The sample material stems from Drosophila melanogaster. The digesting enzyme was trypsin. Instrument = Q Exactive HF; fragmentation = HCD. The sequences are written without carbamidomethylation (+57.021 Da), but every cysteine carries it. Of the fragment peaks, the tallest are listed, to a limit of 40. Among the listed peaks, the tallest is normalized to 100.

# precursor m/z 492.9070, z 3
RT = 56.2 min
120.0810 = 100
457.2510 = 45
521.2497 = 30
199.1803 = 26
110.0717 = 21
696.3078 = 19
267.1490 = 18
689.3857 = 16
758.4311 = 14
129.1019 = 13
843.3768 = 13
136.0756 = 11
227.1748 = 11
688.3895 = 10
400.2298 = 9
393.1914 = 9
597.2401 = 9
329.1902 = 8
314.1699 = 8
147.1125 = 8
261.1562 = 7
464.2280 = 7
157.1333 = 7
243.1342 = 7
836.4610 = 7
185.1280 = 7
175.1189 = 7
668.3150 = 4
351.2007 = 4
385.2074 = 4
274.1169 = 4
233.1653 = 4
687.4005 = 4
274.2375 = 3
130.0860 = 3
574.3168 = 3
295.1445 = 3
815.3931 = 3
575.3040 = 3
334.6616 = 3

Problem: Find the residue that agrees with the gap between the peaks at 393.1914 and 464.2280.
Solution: They sit 71.0366 apart, and that matches alanine (A) (residue mass 71.0371).

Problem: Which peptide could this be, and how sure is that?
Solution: DWTHGVFIGAAM[+15.9949]R
Probability: 99%

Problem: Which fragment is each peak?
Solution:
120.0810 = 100 imm F
457.2510 = 45 y5-CH4SO
521.2497 = 30 y5
199.1803 = 26 n/a
110.0717 = 21 imm H
696.3078 = 19 b6
267.1490 = 18 n/a
689.3857 = 16 n/a
758.4311 = 14 n/a
129.1019 = 13 n/a
843.3768 = 13 b7
136.0756 = 11 n/a
227.1748 = 11 n/a
688.3895 = 10 n/a
400.2298 = 9 y4-CH4SO
393.1914 = 9 y3
597.2401 = 9 b5
329.1902 = 8 y3-CH4SO
314.1699 = 8 n/a
147.1125 = 8 n/a
261.1562 = 7 n/a
464.2280 = 7 y4
157.1333 = 7 n/a
243.1342 = 7 n/a
836.4610 = 7 n/a
185.1280 = 7 n/a
175.1189 = 7 y1
668.3150 = 4 a6
351.2007 = 4 n/a
385.2074 = 4 n/a
274.1169 = 4 a2
233.1653 = 4 n/a
687.4005 = 4 n/a
274.2375 = 3 n/a
130.0860 = 3 n/a
574.3168 = 3 n/a
295.1445 = 3 n/a
815.3931 = 3 n/a
575.3040 = 3 n/a
334.6616 = 3 n/a